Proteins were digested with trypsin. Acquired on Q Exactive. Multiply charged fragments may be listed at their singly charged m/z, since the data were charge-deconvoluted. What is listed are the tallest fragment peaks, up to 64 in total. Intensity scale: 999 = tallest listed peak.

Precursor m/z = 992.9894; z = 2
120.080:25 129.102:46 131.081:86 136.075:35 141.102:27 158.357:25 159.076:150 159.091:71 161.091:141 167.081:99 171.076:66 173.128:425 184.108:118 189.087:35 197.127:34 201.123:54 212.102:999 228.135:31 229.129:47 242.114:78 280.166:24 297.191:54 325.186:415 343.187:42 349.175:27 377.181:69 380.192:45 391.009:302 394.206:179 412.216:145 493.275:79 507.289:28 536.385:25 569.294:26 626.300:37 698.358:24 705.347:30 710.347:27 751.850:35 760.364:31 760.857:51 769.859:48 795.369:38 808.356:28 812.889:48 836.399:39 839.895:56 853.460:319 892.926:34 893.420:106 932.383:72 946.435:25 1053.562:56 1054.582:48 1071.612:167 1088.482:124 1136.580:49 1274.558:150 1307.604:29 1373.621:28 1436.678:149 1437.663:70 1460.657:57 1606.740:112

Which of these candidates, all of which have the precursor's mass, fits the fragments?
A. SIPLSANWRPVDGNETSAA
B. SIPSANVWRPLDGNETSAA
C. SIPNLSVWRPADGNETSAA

C = SIPNLSVWRPADGNETSAA.

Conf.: 0.99
Peaks accounted for: 173.128 a2 | 325.186 int IPN | 394.206 b4-H2O | 1274.558 y12 | 412.216 b4 | 161.091 y2 | 1088.482 y11 | 932.383 y10 | 159.091 Imm-W | 1460.657 y14 | 1053.562 b9 | 201.123 b2 | 892.926 y17^2 | 507.289 b5-H2O | 1373.621 y13 | 349.175 y4 | 280.166 b3-H2O